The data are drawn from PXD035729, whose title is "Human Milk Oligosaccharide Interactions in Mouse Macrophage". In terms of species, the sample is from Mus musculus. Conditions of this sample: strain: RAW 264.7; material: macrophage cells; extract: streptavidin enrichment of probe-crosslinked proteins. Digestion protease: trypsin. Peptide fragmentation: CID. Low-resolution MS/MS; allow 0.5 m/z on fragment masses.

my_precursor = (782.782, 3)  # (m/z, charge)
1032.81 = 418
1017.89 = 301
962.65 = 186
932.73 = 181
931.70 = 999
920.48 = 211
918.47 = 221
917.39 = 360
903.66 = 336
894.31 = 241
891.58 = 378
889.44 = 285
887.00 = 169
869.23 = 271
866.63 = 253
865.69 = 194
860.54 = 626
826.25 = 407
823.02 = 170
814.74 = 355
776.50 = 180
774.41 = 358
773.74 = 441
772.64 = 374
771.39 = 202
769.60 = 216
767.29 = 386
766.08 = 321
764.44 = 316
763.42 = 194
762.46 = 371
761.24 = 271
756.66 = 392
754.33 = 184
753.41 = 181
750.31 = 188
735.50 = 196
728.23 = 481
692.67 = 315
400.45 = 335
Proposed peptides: no peptide assigned
Precursor neutral mass: 2345.324 Da